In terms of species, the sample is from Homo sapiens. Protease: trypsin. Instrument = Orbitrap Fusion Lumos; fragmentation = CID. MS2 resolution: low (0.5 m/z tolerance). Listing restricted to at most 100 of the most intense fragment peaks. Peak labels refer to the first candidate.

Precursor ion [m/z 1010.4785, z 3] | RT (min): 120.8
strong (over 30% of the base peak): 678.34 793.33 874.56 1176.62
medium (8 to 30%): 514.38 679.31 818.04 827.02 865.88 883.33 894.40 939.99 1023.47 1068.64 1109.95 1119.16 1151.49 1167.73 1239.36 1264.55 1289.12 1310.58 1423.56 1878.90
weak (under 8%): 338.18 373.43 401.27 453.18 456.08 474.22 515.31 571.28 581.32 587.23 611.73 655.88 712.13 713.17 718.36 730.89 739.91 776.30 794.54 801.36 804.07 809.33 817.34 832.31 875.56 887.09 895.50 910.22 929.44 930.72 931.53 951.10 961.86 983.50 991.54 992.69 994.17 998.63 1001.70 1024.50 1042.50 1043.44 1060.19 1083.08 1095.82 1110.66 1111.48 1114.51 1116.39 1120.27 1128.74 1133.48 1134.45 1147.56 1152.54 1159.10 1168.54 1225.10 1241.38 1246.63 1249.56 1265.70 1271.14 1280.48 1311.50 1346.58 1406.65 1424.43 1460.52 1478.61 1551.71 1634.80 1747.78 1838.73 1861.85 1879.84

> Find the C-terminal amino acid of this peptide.
Arginine, i.e. R.

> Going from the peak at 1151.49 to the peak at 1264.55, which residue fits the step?
A gap of 113.06 fits leucine or isoleucine (L/I), residue mass 113.08.

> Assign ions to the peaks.
338.18: y2+
401.27: b2+
453.18: y3+
514.38: b3+
515.31: b3+ isotope
571.28: b4+
581.32: y5+
678.34: y6+
679.31: y6+ isotope
718.36: b5+
739.91: y13++
793.33: y7+
804.07: y14++
818.04: b13-H2O++
827.02: b13++
874.56: b14-H2O++
883.33: b14++
894.40: y8+
895.50: y8+ isotope
939.99: b15++
983.50: b7+
1023.47: y9+
1024.50: y9+ isotope
1068.64: b17++
1109.95: b18-H2O++
1111.48: b8+
1119.16: b18++
1133.48: y10-H2O+
1134.45: y10-NH3+
1151.49: y10+
1152.54: y10+ isotope
1167.73: b19-H2O++
1176.62: b19++
1225.10: b20++
1246.63: y11-H2O+
1264.55: y11+
1265.70: y11+ isotope
1289.12: b22++
1310.58: b10+
1311.50: b10+ isotope
1346.58: b23++
1406.65: b11-NH3+
1423.56: b11+
1424.43: b11+ isotope
1551.71: b12+
1747.78: b14-H2O+
1861.85: b15-NH3+
1878.90: b15+
1879.84: b15+ isotope

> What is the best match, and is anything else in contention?
[TMT6plex]-GNLGM[Oxidation]NC[Trioxidation]QQALQTLIQETDPGADYR
Chance of being right: 0.90
Not ruled out: none

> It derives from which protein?
Golgi apparatus protein 1 (GLG1, Q92896), residues 474 to 498.

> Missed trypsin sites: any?
Count: 0.

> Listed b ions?
b2, b3, b4, b5, b7, b8, b10, b11, b12, b13, b14, b15, b17, b18, b19, b20, b22 and b23.